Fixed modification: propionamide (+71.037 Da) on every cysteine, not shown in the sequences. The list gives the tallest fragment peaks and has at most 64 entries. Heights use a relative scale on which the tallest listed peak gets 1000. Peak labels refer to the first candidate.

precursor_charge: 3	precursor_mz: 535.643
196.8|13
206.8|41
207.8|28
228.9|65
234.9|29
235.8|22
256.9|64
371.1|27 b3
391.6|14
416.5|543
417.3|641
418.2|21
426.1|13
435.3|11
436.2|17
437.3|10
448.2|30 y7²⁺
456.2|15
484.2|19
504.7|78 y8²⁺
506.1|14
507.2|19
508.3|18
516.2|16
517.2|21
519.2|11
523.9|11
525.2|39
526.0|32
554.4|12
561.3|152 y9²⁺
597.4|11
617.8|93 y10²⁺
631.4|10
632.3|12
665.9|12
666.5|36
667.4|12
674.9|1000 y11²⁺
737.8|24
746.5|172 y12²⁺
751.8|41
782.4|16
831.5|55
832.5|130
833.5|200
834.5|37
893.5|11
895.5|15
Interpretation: LE(me)NLLLLDLQHNR
Estimated confidence: 90%
Molecular formula: C71H121N21O21
Intensity explained: 40%
Bond coverage: 6 of 12
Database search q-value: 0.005
From protein: Prolargin (PRELP, P51888)
Protein positions: 194-206
Species: Homo sapiens

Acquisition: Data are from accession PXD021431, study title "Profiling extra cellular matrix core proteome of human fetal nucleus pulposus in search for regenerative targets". Species sampled: Homo sapiens. Experimental condition: material: nucleus pulposus tissue; extract: total protein (RIPA and 2% SDS), SDS-PAGE pre-fractionated. The protease used was trypsin. MS/MS on LTQ Orbitrap Velos, fragmentation by CID. The fragment scans are low resolution (about ±0.5 m/z).